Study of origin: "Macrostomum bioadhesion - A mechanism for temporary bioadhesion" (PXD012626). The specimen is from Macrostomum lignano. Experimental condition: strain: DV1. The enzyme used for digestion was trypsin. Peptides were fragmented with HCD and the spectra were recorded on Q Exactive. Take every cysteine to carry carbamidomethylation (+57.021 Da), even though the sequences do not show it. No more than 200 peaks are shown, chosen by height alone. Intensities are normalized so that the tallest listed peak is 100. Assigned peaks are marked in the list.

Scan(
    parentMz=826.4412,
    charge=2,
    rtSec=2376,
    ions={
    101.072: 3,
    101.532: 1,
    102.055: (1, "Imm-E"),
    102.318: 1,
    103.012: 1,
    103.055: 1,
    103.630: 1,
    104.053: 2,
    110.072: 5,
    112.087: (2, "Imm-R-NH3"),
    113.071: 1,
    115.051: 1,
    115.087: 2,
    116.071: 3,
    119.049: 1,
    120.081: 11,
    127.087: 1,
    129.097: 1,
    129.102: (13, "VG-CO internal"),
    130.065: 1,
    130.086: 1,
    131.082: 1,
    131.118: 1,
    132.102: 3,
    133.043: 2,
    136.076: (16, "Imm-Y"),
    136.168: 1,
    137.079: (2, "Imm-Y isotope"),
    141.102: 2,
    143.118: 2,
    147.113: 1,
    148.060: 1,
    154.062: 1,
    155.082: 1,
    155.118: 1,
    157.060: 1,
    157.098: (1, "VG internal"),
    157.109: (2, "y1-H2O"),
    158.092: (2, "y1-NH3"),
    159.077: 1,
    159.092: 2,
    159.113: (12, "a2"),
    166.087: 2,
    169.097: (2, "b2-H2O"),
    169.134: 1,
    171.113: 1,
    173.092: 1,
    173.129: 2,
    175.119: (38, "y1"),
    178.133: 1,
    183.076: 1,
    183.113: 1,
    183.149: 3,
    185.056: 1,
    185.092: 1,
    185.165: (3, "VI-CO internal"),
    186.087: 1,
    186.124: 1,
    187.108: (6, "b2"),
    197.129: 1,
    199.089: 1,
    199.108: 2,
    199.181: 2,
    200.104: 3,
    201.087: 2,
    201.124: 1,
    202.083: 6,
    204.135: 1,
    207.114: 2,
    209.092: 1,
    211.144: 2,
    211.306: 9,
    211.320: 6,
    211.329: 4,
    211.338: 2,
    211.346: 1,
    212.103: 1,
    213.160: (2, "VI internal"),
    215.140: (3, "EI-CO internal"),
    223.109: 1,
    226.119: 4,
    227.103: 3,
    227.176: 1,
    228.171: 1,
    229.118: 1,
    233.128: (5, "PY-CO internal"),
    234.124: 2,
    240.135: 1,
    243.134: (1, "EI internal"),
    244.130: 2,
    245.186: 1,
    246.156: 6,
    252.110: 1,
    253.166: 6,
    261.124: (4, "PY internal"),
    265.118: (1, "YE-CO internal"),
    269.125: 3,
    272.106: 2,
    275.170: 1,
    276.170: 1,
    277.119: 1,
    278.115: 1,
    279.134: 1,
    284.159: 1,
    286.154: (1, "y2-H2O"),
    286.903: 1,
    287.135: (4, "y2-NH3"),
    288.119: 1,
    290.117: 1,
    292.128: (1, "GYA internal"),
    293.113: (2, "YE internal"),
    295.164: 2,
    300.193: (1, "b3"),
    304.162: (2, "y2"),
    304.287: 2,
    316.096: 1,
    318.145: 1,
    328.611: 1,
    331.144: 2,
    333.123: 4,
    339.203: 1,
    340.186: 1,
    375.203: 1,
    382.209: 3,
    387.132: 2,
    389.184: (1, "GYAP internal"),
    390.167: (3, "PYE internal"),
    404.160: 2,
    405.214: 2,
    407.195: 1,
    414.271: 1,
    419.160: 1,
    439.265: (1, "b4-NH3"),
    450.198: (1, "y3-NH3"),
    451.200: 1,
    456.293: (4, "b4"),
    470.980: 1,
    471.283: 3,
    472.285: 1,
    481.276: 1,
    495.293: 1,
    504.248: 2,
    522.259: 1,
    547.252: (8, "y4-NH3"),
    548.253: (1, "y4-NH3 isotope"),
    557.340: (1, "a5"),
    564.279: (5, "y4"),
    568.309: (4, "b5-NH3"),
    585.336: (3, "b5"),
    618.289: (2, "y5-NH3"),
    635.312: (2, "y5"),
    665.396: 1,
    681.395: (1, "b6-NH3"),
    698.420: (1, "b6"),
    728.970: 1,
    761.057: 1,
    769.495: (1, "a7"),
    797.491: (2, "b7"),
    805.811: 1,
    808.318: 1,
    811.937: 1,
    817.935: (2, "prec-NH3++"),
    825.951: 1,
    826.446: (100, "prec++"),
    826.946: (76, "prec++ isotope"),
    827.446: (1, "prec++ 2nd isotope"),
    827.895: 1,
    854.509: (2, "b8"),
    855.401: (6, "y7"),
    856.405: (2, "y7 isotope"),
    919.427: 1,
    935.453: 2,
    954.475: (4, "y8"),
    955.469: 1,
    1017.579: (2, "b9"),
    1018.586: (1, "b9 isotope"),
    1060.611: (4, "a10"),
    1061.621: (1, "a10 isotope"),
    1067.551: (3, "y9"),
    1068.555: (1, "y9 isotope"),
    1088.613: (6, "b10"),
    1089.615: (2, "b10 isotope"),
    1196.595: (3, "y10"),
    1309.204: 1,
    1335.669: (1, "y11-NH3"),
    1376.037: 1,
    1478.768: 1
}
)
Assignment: SVIREIVGYAPYER
Certainty: very high
PTMs: none | Chemical formula: C75H118N20O22 | Theoretical neutral mass: 1650.8730 Da | Error: -3.1 ppm | Observed mass: 1650.868 Da | Order taken from the database: S1-V2, P11-Y12